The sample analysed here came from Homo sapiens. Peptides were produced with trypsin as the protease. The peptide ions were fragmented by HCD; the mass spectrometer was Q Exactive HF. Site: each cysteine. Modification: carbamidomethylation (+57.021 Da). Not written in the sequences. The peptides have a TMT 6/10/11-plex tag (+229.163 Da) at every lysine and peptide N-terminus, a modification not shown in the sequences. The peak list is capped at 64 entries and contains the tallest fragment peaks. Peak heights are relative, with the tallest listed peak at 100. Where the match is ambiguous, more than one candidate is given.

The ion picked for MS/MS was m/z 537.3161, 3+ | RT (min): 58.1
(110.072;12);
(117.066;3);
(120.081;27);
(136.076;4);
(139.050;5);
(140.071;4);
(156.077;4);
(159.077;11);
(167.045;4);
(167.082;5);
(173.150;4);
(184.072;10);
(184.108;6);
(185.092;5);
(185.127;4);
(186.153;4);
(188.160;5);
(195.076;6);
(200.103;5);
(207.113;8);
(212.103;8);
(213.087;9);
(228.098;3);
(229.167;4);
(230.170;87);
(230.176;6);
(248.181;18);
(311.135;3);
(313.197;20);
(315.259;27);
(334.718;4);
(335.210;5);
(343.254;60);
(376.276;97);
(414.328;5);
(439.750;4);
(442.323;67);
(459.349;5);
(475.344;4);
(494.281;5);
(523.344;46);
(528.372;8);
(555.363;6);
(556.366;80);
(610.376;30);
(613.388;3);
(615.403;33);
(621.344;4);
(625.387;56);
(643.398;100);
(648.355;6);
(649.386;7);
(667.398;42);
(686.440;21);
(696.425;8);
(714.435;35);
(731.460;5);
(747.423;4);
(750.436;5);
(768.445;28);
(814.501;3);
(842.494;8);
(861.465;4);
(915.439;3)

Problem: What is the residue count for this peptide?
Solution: 11 residues in total.

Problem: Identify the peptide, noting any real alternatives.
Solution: IVNSAQTGSFK
Confidence: confident

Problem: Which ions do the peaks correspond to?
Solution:
| m/z | ion |
|---|---|
| 120.081 | imm F |
| 159.077 | internal SA |
| 200.103 | internal AQ |
| 230.170 | cleaved tag |
| 315.259 | a1 |
| 343.254 | b1 |
| 376.276 | y1 |
| 414.328 | a2 |
| 439.750 | y6-H2O++ |
| 442.323 | b2 |
| 523.344 | y2 |
| 528.372 | a3 |
| 556.366 | b3 |
| 610.376 | y3 |
| 615.403 | a4 |
| 625.387 | b4-H2O |
| 643.398 | b4 |
| 649.386 | y4-H2O |
| 667.398 | y4 |
| 686.440 | a5 |
| 696.425 | b5-H2O |
| 714.435 | b5 |
| 750.436 | y5-H2O |
| 768.445 | y5 |
| 814.501 | a6 |
| 842.494 | b6 |

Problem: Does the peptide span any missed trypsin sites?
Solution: It has none.

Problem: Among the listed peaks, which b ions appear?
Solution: b1, b2, b3, b4, b5 and b6.

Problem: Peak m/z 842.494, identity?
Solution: m/z 842.494 represents b6, namely the first 6 residues (IVNSAQ), charge 1+.

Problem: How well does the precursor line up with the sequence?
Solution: theoretical_mz=537.3153; error=+1.5 ppm.